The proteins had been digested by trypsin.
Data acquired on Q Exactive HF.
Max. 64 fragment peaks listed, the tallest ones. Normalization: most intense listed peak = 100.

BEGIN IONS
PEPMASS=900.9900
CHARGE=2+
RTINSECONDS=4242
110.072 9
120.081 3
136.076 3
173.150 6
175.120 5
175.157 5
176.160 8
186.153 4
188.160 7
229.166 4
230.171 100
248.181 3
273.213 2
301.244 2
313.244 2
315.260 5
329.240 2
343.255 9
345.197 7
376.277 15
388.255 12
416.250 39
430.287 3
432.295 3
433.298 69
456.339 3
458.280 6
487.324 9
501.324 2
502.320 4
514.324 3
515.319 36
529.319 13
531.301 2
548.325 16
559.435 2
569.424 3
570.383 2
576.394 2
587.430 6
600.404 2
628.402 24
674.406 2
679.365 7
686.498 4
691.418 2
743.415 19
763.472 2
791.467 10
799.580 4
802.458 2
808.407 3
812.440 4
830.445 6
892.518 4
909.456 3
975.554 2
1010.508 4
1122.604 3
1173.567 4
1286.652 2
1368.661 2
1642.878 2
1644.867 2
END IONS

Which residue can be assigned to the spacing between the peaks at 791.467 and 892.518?
With a residue mass of 101.048, threonine (T) matches the gap of 101.051.

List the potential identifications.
{"(tmt)-WVIYTTEMN(deam)GK(tmt)": 0.99}

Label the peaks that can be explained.
y1 (376.277); y2 (433.298); y3 (548.325); y4 (679.365); y5 (808.407); y6 (909.456); y7 (1010.508); y8 (1173.567); y9 (1286.652); b1 (416.250); b2 (515.319); b3 (628.402); b4 (791.467); b5 (892.518); b7 (1122.604); b9 (1368.661); y3-17 (531.301); b6-18 (975.554); a1 (388.255); a2 (487.324); a3 (600.404); a4 (763.472); Y immonium (136.076); tag ion (230.171)

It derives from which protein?
NADH dehydrogenase [ubiquinone] 1 alpha subcomplex subunit 12 (Ndufa12, Q7TMF3), residues 61 to 71.

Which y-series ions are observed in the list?
y1, y2, y3, y4, y5, y6, y7, y8 and y9.

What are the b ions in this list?
b1, b2, b3, b4, b5, b7 and b9.

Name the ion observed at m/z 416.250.
For m/z 416.250, the assignment is b1: the first residue (W), charge 1+.